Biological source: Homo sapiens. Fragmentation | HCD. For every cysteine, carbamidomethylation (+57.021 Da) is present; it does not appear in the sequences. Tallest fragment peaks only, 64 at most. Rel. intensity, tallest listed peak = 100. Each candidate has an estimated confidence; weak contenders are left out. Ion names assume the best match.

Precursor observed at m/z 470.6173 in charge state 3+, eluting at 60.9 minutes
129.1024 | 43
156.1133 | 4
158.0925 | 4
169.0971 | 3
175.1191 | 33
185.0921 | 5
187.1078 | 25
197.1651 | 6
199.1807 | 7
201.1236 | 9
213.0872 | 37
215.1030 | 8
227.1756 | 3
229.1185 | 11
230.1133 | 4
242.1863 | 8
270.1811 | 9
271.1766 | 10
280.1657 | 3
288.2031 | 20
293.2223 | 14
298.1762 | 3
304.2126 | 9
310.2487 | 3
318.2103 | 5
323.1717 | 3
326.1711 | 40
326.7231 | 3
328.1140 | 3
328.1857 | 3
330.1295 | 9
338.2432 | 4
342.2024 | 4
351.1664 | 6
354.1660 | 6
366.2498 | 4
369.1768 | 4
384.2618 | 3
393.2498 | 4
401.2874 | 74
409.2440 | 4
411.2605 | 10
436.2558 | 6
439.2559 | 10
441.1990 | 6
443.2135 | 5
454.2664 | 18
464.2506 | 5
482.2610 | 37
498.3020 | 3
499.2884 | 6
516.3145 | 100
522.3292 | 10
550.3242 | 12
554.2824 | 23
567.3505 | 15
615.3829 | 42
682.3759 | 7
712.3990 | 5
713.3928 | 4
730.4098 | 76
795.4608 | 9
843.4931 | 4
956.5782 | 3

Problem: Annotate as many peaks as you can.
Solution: 175.1191 y1, 288.2031 y2, 401.2874 y3, 516.3145 y4, 615.3829 y5, 730.4098 y6, 843.4931 y7, 956.5782 y8, 242.1863 b2, 454.2664 b4, 567.3505 b5, 795.4608 b7, 158.0925 y1-NH3, 271.1766 y2-NH3, 384.2618 y3-NH3, 498.3020 y4-H2O, 499.2884 y4-NH3, 712.3990 y6-H2O, 436.2558 b4-H2O, 550.3242 b5-NH3, 439.2559 b8-NH3^2, 185.0921 internal PD-CO, 187.1078 internal DV-CO, 199.1807 internal LI-CO, 201.1236 internal DL-CO, 213.0872 internal PD, 215.1030 internal DV, 227.1756 internal LI, 229.1185 internal DL, 326.1711 internal PDL, 328.1857 internal IDV, 330.1295 internal DVD, 342.2024 internal DLI, 443.2135 internal IDVD, 554.2824 internal PDLID

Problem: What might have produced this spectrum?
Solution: IKPDLIDVDLIR (0.99)

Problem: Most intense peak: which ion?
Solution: The peak at m/z 516.3145 is the ion y4, which here means the last 4 residues (DLIR), charge 1+.

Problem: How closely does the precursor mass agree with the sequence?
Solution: Since the calculated m/z is 470.6169, the error works out to +0.8 ppm.

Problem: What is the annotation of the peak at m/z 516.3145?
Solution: That peak, m/z 516.3145, is y4: the last 4 residues (DLIR), charge 1+.